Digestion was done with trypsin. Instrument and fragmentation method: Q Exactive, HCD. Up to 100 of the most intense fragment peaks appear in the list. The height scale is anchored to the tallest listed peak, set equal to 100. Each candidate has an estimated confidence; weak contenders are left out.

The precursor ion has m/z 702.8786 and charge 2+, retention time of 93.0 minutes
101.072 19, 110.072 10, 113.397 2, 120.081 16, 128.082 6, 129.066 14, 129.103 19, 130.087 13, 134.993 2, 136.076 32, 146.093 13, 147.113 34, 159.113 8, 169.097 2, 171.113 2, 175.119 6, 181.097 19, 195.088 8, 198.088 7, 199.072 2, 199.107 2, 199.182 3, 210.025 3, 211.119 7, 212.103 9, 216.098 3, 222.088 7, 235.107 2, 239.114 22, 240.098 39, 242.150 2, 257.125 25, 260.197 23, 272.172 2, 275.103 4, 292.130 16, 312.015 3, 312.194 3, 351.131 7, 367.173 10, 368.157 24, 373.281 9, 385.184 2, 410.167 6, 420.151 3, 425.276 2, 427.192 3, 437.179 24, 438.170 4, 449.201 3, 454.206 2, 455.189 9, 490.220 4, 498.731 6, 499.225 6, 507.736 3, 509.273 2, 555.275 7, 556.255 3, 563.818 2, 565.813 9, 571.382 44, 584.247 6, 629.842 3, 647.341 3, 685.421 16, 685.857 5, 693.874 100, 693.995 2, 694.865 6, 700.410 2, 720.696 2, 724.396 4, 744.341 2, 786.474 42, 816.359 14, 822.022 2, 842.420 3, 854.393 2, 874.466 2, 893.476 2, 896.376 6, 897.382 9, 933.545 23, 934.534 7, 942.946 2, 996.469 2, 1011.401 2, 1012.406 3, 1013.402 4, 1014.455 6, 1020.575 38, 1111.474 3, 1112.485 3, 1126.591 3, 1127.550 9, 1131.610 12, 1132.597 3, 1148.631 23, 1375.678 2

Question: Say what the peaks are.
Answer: 147.113: y1 +K; 260.197: y2 +I; 373.281: y3 +L; 571.382: y5 +PT; 685.421: y6 +N; 786.474: y7 +T; 933.545: y8 +F; 1020.575: y9 +S; 1148.631: y10 +Q; 257.125: b2 +QQ; 385.184: b3 +Q; 129.103: y1-H2O; 130.087: y1-NH3; 1131.610: y10-NH3; 565.813: y10-H2O++; 629.842: y11-H2O++; 239.114: b2-H2O; 240.098: b2-NH3; 367.173: b3-H2O; 368.157: b3-NH3; 454.206: b4-H2O; 455.189: b4-NH3; 816.359: b7-H2O; 1127.550: b10-H2O; 101.072: a1; 693.874: parent-H2O++; 171.113: int PT-CO; 181.097: int PT-H2O; 198.088: int QS-H2O; 199.107: int PT; 212.103: int NP; 216.098: int QS; 235.107: int SF; 312.194: int PTL; 425.276: int PTLI; 120.081: imm(F)

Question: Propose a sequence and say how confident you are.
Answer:
* QQQSFTNPTLIK: 99%

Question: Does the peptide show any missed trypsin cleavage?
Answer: No site was missed.

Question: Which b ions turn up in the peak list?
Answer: b2 and b3.

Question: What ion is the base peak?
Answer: m/z 693.874 is identified as parent-H2O++, representing the whole peptide after loss of water.

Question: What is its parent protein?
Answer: Peroxisomal membrane protein PEX13 (Pex13, Q9D0K1), residues 353 to 364.